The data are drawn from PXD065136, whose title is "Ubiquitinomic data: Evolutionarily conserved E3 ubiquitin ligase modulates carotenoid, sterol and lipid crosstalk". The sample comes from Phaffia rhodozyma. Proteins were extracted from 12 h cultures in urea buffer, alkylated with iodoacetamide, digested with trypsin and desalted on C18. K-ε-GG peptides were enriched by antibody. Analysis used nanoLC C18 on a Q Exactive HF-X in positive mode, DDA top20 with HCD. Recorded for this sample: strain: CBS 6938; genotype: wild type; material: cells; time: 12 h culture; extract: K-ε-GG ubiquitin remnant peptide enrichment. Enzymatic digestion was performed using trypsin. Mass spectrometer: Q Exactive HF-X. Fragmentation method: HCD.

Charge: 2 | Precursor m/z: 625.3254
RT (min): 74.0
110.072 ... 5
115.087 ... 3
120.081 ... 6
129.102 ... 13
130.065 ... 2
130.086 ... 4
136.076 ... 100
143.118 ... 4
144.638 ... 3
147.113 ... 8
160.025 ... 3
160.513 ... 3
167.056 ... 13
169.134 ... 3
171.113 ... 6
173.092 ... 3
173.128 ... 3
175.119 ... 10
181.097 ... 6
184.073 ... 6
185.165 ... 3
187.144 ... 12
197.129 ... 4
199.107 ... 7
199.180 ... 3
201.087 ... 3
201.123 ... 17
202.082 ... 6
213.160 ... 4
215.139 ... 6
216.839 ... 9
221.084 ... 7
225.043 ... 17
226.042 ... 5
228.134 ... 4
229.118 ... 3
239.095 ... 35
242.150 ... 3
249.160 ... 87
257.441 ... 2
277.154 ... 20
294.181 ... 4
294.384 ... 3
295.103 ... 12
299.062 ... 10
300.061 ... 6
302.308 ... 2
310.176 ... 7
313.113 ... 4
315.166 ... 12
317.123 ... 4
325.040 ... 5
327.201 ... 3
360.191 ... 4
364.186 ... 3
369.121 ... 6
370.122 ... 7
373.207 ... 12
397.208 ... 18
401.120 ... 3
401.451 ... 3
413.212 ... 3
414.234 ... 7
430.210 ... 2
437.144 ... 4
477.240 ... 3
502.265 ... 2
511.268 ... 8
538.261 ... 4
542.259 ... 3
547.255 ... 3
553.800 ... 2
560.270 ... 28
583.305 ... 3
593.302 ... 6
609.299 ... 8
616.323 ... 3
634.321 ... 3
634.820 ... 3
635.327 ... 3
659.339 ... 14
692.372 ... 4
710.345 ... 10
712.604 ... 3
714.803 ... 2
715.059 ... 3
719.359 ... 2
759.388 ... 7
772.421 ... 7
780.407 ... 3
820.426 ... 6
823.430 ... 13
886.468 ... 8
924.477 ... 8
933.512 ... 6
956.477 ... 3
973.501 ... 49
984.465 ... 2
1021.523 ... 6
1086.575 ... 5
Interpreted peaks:
mz,ion
147.11,y_1
310.18,y_2
397.21,y_3
560.27,y_4
659.34,y_5
772.42,y_6
886.47,y_7
973.50,y_8
1086.58,y_9
277.15,b_2
364.19,b_3
129.10,y_1-H2O
130.09,y_1-NH3
542.26,y_4-H2O
956.48,y_8-NH3
249.16,a_2
616.32,precursor-H2O++
173.13,internal LS-CO
184.07,internal SN-H2O
185.17,internal LV-CO
201.12,internal LS
202.08,internal SN
213.16,internal LV
228.13,internal NL
315.17,internal LSN
327.20,internal NLV
414.23,internal SNLV
136.08,imm(Y)
Best match: YLSNLVYSYK (confident)
Elemental formula: C60H88N12O17
Intensity explained: 53%
Cleavages seen: 9 of 9
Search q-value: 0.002
Protein: Proteasome subunit beta (A0A0F7SRC5)
Location: 145-154
Species: Phaffia rhodozyma